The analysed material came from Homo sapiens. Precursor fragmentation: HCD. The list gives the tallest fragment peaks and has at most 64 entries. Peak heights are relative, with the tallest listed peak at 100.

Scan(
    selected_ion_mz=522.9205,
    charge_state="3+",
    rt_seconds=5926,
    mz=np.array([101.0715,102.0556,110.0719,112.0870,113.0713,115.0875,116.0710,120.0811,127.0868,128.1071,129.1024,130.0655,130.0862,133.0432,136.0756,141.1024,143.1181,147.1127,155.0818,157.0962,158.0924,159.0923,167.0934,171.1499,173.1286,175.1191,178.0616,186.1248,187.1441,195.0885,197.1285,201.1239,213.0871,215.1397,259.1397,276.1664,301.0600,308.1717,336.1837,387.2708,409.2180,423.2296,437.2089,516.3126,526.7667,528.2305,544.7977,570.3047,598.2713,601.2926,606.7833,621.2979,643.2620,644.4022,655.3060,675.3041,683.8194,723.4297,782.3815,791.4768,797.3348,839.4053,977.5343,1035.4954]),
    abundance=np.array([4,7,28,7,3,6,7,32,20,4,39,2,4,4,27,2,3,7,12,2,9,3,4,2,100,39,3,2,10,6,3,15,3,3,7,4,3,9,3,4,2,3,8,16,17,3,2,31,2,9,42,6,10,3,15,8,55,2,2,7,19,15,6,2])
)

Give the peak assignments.
- 175.1191: y1 +R
- 276.1664: y2 +T
- 423.2296: y3 +F
- 570.3047: y4 +F
- 782.3815: y6 +PD
- 839.4053: y7 +G
- 526.7667: y9(2+) +GR
- 606.7833: y10(2+) +C(+57.02)
- 655.3060: y11(2+) +P
- 437.2089: y11(3+)
- 683.8194: y12(2+) +G
- 201.1239: b2 +SL
- 158.0924: y1-NH3
- 259.1397: y2-NH3
- 1035.4954: y9-NH3
- 598.2713: y10-NH3(2+)
- 675.3041: y12-NH3(2+)
- 173.1286: a2
- 127.0868: internal-GP-CO
- 155.0818: internal-GP
- 213.0871: internal-PD
- 528.2305: internal-PC(+57.02)GRG
- 112.0870: immonium R-NH3
- 120.0811: immonium F
- 133.0432: immonium C(cam)

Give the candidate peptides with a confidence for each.
SLGPC(+57.02)GRGPDFFTR (secure)